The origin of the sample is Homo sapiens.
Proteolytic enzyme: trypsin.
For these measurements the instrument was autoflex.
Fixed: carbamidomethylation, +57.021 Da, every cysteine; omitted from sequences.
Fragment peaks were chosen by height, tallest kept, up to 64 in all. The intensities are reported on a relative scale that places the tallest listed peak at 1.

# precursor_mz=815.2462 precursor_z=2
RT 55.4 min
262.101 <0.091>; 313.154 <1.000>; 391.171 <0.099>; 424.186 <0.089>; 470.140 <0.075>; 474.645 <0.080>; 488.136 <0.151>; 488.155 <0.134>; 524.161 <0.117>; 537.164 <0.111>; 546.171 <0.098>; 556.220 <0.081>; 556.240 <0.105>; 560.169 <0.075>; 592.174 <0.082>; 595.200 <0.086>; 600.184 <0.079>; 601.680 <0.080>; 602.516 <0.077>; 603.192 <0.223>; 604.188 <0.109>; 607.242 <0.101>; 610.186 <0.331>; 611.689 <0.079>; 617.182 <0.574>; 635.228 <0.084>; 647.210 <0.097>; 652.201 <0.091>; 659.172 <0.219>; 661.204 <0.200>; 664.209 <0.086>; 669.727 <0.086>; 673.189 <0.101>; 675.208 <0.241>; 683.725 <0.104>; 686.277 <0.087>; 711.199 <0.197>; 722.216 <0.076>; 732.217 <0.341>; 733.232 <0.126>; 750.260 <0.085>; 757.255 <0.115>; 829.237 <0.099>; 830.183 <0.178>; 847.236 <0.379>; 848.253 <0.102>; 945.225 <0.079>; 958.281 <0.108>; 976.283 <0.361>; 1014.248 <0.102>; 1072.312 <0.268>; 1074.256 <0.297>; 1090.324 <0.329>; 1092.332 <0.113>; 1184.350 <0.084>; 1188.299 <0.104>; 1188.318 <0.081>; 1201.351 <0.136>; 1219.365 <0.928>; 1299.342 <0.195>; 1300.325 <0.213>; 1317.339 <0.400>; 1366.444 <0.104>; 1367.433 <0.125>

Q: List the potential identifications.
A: GDMS(ph)DEDDENEFF [high, 99%]

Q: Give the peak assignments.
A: y2 313.154 | y3-18 424.186 | b5-98 488.136 | y4 556.240 | b6-98 617.182 | b7-98 732.217 | b7 830.183 | b8-98 847.236 | b8 945.225 | b9-98 976.283 | b9 1074.256 | b10-98 1090.324 | b10 1188.299 | b11-98 1219.365 | b11-18 1299.342 | b11-17 1300.325 | b11 1317.339 | b12-98 1366.444

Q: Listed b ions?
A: b7, b8, b9, b10 and b11.